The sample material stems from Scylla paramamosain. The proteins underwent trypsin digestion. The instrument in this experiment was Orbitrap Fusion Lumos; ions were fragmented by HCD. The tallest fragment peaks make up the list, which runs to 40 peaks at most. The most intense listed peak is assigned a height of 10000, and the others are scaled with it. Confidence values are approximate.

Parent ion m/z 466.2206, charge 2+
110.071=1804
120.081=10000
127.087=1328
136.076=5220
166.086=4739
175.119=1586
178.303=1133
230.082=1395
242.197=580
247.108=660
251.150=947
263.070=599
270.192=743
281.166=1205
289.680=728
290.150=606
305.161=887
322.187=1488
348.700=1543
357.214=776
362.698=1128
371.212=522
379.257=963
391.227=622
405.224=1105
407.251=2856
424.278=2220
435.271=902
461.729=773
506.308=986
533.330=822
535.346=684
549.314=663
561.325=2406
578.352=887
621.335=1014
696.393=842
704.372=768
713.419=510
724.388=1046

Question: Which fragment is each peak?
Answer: {"y1+": 175.12, "y2+": 322.19, "y3+": 435.27, "y4+": 506.31, "y5+": 621.34, "y2-NH3+": 305.16, "y6-CH4SO+": 704.37, "b2-CH4SO+": 247.11, "imm(F)": 120.08, "imm(Y)": 136.08}

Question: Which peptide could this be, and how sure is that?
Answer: YM(ox)DAIFR, very strong, 99%

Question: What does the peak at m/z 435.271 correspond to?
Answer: For m/z 435.271, the assignment is y3+: the last 3 residues (IFR), charge 1+.

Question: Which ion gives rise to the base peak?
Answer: m/z 120.081 is labelled imm(F), which refers to the immonium ion of phenylalanine.

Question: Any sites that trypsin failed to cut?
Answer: There are none.

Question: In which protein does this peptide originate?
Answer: Tyrosinase copper-binding domain-containing protein (O3P69_015072, A0AAW0T4A0), residues 409 to 415.